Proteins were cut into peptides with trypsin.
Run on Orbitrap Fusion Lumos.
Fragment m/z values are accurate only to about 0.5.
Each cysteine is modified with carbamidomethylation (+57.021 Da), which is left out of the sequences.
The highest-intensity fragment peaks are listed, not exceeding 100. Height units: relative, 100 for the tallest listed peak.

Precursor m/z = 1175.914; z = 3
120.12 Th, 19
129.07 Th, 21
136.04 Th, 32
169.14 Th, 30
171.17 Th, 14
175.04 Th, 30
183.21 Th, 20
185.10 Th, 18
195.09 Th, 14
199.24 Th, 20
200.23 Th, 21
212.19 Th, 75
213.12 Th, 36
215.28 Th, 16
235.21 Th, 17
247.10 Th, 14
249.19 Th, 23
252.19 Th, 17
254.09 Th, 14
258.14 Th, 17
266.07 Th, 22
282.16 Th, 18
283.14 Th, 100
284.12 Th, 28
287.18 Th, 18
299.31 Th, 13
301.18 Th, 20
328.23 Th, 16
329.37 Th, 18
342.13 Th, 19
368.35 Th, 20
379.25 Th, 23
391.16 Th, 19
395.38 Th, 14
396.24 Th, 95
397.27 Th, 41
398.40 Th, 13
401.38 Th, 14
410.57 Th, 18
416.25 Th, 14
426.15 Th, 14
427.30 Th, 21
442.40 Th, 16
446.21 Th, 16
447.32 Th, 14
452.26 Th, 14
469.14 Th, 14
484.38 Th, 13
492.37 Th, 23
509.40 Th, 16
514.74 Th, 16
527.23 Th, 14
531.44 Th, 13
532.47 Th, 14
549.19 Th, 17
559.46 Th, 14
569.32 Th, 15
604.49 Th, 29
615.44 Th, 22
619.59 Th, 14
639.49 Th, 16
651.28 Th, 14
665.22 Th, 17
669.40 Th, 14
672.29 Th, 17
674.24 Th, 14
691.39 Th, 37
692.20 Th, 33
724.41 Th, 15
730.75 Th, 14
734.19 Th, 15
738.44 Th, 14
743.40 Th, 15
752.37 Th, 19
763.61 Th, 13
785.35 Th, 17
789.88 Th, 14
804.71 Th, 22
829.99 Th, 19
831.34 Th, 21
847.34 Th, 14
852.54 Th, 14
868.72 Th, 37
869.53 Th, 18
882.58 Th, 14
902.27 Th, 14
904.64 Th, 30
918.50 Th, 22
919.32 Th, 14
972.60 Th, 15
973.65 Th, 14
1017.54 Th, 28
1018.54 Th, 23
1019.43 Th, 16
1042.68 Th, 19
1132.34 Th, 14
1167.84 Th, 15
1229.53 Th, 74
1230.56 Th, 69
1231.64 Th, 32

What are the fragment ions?
y1+ +R (175.04) | y4+ +SPS (446.21) | y6+ +GT (604.49) | y7+ +S (691.39) | y9+ +NI (918.50) | y10+ +V (1017.54) | y12+ +PD (1229.53) | b2+ +NP (212.19) | b3+ +A (283.14) | b4+ +L (396.24) | b16++ (868.72) | b2-NH3+ (195.09) | b4-NH3+ or b7++ (379.25) | b5+ or y10++ (509.40) | Imm-F (120.12) | Imm-Y (136.04) | y9+ M+1 (919.32) | y12+ M+1 (1230.56)

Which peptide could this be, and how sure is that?
NPALITM(ox)FDRPTFSAGAVYIDPDVNISGTSPSR
Reliability: firm

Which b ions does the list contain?
b2, b3, b4 and b16.